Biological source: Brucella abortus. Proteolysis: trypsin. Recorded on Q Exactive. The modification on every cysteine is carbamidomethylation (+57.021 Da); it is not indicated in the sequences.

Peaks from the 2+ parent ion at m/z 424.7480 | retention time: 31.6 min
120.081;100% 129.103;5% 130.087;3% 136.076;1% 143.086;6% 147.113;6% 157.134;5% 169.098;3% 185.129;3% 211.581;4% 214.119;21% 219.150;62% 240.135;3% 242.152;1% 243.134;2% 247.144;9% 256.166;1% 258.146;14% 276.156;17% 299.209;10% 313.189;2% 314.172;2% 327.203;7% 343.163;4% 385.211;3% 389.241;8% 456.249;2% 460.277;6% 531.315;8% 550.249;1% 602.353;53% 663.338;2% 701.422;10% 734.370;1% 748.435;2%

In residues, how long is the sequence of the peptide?
The peptide is 8 residues long.

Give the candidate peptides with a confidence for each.
FVAAAIEK
Reliability: 0.99

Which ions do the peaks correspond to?
120.081 imm F; 129.103 y1-H2O; 130.087 y1-NH3; 147.113 y1; 157.134 int(AI-CO); 185.129 int(AI); 214.119 int(AAA); 219.150 a2; 242.152 int(VAA); 243.134 int(IE); 247.144 b2; 256.166 int(AAI); 258.146 y2-H2O; 276.156 y2; 313.189 int(VAAA); 314.172 int(AIE); 327.203 int(AAAI); 385.211 int(AAIE); 389.241 y3; 460.277 y4; 531.315 y5; 602.353 y6; 701.422 y7